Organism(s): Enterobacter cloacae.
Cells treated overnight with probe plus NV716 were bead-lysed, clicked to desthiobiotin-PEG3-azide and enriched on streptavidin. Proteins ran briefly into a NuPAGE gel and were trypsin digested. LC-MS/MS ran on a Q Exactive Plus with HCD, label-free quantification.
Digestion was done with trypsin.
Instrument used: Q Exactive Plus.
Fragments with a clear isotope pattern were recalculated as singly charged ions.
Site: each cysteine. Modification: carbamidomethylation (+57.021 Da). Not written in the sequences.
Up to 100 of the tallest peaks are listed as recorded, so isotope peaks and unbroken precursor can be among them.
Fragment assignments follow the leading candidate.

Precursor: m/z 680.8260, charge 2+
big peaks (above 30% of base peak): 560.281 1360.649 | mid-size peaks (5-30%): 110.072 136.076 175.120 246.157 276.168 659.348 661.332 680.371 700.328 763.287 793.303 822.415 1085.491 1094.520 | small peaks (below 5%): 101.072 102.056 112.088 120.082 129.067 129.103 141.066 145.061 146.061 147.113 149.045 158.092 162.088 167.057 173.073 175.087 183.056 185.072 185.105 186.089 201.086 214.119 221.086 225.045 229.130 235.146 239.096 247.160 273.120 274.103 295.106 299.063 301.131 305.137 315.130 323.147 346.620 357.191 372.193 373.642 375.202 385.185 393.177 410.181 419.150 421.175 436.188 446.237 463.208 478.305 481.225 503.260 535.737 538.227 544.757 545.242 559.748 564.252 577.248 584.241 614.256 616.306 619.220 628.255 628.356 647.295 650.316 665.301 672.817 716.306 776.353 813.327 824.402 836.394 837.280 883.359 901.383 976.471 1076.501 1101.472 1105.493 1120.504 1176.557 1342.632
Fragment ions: 175.120 y1, 276.168 y2, 661.332 y6, 776.353 y7, 976.471 y9, 1176.557 y11, 185.105 b1, 385.185 b3, 700.328 b6, 1085.491 b10, 158.092 y1-NH3, 357.191 a3, 1360.649 parent, 102.056 imm(E), 112.088 imm(R-NH3)
What it could be:
1) [Formyl]-RAETVDGVNDTR	favoured